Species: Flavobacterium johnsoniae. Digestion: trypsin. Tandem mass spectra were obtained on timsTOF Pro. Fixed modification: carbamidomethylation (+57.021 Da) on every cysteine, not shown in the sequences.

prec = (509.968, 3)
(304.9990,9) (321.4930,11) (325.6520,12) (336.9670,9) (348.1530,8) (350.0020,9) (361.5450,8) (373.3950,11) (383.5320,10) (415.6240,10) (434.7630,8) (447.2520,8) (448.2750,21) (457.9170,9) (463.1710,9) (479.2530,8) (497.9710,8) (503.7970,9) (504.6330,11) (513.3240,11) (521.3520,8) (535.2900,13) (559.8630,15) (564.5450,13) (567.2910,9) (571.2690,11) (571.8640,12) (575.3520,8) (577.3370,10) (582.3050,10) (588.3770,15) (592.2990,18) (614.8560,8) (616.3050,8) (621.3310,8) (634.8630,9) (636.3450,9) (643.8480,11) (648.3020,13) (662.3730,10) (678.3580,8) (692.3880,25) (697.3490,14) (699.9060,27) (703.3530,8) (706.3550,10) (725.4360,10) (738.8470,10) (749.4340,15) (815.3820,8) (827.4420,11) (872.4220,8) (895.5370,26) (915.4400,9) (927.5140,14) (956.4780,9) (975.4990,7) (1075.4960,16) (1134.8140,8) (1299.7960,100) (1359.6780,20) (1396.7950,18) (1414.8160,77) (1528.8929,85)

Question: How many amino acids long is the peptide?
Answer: 13 residues long.

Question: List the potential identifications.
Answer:
- LDYLKGLHEIAKK - 99%

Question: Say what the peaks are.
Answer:
  448.2750 y8++
  535.2900 b9++
  559.8630 y10-H2O++
  588.3770 y5
  725.4360 y6
  895.5370 y8
  1299.7960 y11
  1396.7950 y12-H2O
  1414.8160 y12

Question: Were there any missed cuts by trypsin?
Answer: Missed cleavage count: 2; located after K5 and K12.

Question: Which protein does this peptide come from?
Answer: L-proline dehydrogenase (SAMN05444388_11539, A0A1M6TKJ6), residues 220 to 232.

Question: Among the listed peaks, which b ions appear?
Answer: b9.